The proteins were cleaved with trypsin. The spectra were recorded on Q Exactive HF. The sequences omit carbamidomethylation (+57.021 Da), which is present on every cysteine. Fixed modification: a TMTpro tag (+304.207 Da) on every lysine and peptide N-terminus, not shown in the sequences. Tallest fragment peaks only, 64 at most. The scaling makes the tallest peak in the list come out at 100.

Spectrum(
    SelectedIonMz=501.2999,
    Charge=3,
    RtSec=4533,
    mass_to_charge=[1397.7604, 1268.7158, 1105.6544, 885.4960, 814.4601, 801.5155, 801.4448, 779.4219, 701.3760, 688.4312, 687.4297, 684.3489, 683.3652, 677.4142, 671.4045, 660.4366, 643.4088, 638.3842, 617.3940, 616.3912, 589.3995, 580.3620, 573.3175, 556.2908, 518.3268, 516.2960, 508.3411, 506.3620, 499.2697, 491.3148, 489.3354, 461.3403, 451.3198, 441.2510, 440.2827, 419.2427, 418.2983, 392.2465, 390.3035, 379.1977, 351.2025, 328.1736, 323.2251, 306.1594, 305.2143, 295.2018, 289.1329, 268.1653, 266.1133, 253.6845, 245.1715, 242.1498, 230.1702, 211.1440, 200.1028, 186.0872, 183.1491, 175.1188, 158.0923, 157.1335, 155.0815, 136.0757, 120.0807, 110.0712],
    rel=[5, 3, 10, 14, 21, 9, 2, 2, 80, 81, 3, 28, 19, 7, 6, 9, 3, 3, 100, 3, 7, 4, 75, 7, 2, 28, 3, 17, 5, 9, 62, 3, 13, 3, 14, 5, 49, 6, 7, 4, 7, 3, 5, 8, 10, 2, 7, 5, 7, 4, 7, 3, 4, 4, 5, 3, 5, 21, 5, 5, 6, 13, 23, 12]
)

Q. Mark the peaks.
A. 155.0815 int(GP) | 158.0923 y1-NH3 | 175.1188 y1 | 183.1491 int(PL-CO) | 186.0872 int(QG) | 200.1028 int(AQ) | 211.1440 int(PL) | 242.1498 int(LQ) | 268.1653 int(GPL) | 289.1329 y2-NH3 | 305.2143 intact tag | 306.1594 y2 | 390.3035 a1 | 418.2983 b1 | 419.2427 y3 | 461.3403 a2 | 489.3354 b2 | 499.2697 y4-NH3 | 516.2960 y4 | 556.2908 y5-NH3 | 573.3175 y5 | 589.3995 a3 | 617.3940 b3 | 660.4366 a4 | 671.4045 b4-NH3 | 684.3489 y6-NH3 | 688.4312 b4 | 701.3760 y6 | 801.5155 b5 | 814.4601 y7 | 885.4960 y8

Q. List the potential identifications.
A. LAQALQGPLMR
Est. probability: 99%
Other possibilities: none found

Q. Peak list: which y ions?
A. y1, y2, y3, y4, y5, y6, y7 and y8.

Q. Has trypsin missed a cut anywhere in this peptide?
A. No site was missed.